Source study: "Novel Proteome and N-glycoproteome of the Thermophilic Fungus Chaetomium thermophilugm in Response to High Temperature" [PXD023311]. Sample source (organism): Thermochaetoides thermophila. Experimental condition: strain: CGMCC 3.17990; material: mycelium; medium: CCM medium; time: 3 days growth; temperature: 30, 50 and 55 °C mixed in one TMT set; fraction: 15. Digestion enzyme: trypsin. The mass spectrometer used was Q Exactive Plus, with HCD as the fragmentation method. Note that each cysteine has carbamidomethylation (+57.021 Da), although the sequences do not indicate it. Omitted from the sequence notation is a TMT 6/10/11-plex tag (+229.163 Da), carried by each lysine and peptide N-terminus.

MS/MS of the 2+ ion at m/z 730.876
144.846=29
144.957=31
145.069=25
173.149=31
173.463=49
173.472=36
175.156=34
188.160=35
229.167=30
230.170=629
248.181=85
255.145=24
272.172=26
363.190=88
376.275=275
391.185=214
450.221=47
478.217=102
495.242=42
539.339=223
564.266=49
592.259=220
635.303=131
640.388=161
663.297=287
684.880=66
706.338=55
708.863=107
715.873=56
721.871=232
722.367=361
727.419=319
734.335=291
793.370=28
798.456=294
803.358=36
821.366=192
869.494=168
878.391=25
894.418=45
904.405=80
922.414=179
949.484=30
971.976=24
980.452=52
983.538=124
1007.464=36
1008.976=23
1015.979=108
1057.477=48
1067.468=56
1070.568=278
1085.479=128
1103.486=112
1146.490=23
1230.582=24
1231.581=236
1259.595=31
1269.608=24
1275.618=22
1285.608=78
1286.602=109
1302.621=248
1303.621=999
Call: CSN[+0.9840]AASTYK
Confidence: speculative
Neutral mass: 1459.737 Da
Fragment matches:
144.846=29 none
144.957=31 none
145.069=25 none
173.149=31 none
173.463=49 none
173.472=36 none
175.156=34 none
188.160=35 none
229.167=30 none
230.170=629 whole tag
248.181=85 none
255.145=24 none
272.172=26 none
363.190=88 none
376.275=275 y1
391.185=214 none
450.221=47 none
478.217=102 none
495.242=42 none
539.339=223 y2
564.266=49 a3
592.259=220 b3
635.303=131 a4
640.388=161 y3
663.297=287 b4
684.880=66 none
706.338=55 a5
708.863=107 none
715.873=56 none
721.871=232 precursor-H2O^2
722.367=361 precursor-NH3^2
727.419=319 y4
734.335=291 b5
793.370=28 a6
798.456=294 y5
803.358=36 b6-H2O
821.366=192 b6
869.494=168 y6
878.391=25 none
894.418=45 a7
904.405=80 b7-H2O
922.414=179 b7
949.484=30 none
971.976=24 none
980.452=52 none
983.538=124 none
1007.464=36 none
1008.976=23 none
1015.979=108 none
1057.477=48 a8
1067.468=56 b8-H2O
1070.568=278 none
1085.479=128 b8
1103.486=112 none
1146.490=23 none
1230.582=24 none
1231.581=236 none
1259.595=31 none
1269.608=24 none
1275.618=22 none
1285.608=78 none
1286.602=109 none
1302.621=248 none
1303.621=999 none